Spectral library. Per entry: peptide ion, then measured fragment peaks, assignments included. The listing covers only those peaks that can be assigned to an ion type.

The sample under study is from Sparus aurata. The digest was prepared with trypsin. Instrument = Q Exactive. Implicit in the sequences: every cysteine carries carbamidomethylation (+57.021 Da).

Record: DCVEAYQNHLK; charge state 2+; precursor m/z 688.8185
(101.071, 231) imm(Q)
(102.055, 238) imm(E)
(110.071, 284) imm(H)
(129.102, 876) y1-H2O
(130.086, 206) y1-NH3
(133.042, 423) imm(C(cam))
(134.044, 113) imm(C(cam)) 13C
(136.075, 288) imm(Y)
(147.112, 604) y1
(248.069, 209) a2
(260.195, 360) y2
(276.063, 999) b2
(300.154, 116) internal VEA
(375.130, 192) b3
(397.254, 137) y3
(504.173, 145) b4
(511.296, 217) y4
(639.351, 195) y5
(802.413, 256) y6
(873.447, 379) y7
(1002.496, 542) y8
(1101.552, 154) y9
Estimated confidence: almost certain, 99%

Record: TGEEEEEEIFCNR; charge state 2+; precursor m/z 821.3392
(120.080, 153) imm(F)
(159.076, 504) b2
(175.118, 245) y1
(187.070, 210) internal GE
(231.097, 117) internal EE-CO
(241.081, 296) internal EE-H2O
(243.134, 131) internal EI
(259.091, 418) internal EE
(288.118, 425) b3
(289.161, 182) y2
(316.112, 136) internal GEE
(370.122, 131) internal EEE-H2O
(388.134, 178) internal EEE
(399.149, 136) b4-H2O
(417.160, 162) b4
(449.190, 362) y3
(546.204, 139) b5
(596.259, 999) y4
(709.342, 443) y5
(838.383, 449) y6
(967.426, 602) y7
(1078.461, 106) y8-H2O
(1079.467, 135) y8-H2O 13C
(1096.470, 494) y8
(1207.501, 106) y9-H2O
(1225.513, 379) y9
(1354.552, 220) y10
Estimated confidence: almost certain, 99%

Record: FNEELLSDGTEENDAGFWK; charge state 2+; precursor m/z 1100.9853
(159.090, 178) imm(W)
(244.091, 180) internal NE
(245.091, 89) b2-NH3
(259.091, 209) internal EE
(262.117, 487) b2
(316.163, 111) y2-NH3
(333.190, 155) y2
(355.121, 135) internal NEE-H2O
(372.174, 170) internal EEL
(373.133, 322) internal NEE
(391.159, 184) b3
(480.259, 89) y3
(486.218, 137) internal NEEL
(503.174, 184) b4-NH3
(520.202, 299) b4
(537.278, 267) y4
(605.287, 89) a5
(608.316, 344) y5
(616.259, 103) b5-NH3
(633.284, 141) b5
(746.370, 124) b6
(837.382, 208) y7
(966.427, 134) y8
(1253.538, 653) y11
(1368.558, 372) y12
(1455.594, 999) y13
(1568.669, 392) y14
Estimated confidence: almost certain, 99%

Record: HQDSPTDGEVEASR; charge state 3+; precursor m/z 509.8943
(110.071, 605) imm(H)
(112.087, 136) imm(R-NH3)
(158.092, 140) y1-NH3
(159.076, 256) internal AS
(175.118, 455) y1
(185.092, 130) internal SP
(187.071, 169) internal GE
(216.097, 126) internal QD-CO
(244.092, 156) internal QD
(266.124, 186) b2
(333.187, 497) y3
(381.150, 229) b3
(410.664, 148) b8-H2O++
(444.219, 179) y4-H2O
(450.170, 170) b4-H2O
(462.229, 999) y4
(468.182, 673) b4
(561.296, 689) y5
(574.262, 228) y11++
(648.269, 141) b6-H2O
(690.337, 167) y6
(747.359, 205) y7
(781.308, 135) b7
(838.324, 240) b8
(862.384, 230) y8
(949.358, 156) b9-H2O
(967.369, 321) b9
Estimated confidence: almost certain, 99%